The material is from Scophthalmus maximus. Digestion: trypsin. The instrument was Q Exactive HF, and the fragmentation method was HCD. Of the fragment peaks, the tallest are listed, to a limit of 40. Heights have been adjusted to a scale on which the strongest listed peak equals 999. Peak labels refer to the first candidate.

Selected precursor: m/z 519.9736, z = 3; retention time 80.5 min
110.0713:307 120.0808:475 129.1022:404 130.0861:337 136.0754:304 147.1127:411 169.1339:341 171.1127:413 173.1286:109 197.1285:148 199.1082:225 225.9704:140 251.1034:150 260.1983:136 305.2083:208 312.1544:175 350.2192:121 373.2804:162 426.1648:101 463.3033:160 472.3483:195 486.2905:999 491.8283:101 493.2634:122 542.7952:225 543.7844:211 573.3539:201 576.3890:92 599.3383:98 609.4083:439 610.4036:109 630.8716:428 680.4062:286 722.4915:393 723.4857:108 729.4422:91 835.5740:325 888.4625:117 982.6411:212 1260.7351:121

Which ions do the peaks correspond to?
m/z 147.1127: y1
m/z 260.1983: y2
m/z 373.2804: y3
m/z 472.3483: y4
m/z 609.4083: y5
m/z 305.2083: y5^2
m/z 722.4915: y6
m/z 835.5740: y7
m/z 982.6411: y8
m/z 491.8283: y8^2
m/z 573.3539: y9^2
m/z 1260.7351: y10
m/z 630.8716: y10^2
m/z 680.4062: y11^2
m/z 486.2905: y12^3
m/z 199.1082: b2
m/z 543.7844: b9^2
m/z 129.1022: y1-H2O
m/z 130.0861: y1-NH3
m/z 171.1127: a2
m/z 169.1339: int PV-CO
m/z 197.1285: int PV
m/z 312.1544: int PVD
m/z 350.2192: int LHV
m/z 426.1648: int DYF
m/z 463.3033: int LLHV
m/z 110.0713: imm. H
m/z 120.0808: imm. F
m/z 136.0754: imm. Y

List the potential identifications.
#1 TPVDYFLLHVLLK | confident, 99%